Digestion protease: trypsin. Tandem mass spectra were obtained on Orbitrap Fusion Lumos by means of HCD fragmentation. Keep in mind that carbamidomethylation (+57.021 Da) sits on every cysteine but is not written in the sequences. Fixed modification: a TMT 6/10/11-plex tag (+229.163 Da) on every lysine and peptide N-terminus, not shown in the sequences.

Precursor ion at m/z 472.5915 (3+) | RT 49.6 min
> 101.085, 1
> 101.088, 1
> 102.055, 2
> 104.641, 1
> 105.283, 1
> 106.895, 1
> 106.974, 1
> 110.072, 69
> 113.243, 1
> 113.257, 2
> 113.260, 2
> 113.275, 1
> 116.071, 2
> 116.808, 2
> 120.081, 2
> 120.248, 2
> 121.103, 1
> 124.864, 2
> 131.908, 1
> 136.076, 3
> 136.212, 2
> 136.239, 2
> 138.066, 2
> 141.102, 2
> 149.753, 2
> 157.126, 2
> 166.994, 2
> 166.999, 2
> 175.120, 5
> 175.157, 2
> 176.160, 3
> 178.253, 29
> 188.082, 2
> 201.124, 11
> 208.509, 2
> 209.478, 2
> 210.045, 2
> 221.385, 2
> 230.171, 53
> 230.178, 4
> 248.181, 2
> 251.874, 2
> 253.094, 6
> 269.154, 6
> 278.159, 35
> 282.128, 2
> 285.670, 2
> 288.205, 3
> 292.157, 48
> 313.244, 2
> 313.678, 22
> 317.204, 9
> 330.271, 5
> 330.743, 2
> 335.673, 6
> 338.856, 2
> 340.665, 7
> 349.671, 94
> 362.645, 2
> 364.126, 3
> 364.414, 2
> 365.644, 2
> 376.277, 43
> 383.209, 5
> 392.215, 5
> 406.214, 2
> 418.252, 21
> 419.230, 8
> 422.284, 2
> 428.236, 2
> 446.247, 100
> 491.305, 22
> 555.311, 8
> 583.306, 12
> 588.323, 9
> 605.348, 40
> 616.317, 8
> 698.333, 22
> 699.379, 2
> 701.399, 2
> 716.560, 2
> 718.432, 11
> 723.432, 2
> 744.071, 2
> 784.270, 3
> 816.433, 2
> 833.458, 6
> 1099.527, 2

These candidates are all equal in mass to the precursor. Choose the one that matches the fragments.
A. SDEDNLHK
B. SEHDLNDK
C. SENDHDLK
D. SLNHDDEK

Answer B: SEHDLNDK. Matching the b and y ions to the spectrum gives 2 for A, 12 for B, 3 for C and 2 for D.

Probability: 99%
Peaks accounted for: immonium E at 102.06 | immonium H at 110.07 | cleaved tag at 230.17 | internal HD at 253.09 | b3 2+ at 292.16 | b1 at 317.20 | b4-H2O 2+ at 340.67 | b4 2+ at 349.67 | y1 at 376.28 | b5 2+ at 406.21 | a2 at 418.25 | b2-H2O at 428.24 | b2 at 446.25 | y2 at 491.31 | a3 at 555.31 | b3 at 583.31 | y3-NH3 at 588.32 | y3 at 605.35 | b4 at 698.33 | y4-NH3 at 701.40 | y4 at 718.43 | y5-NH3 at 816.43 | y5 at 833.46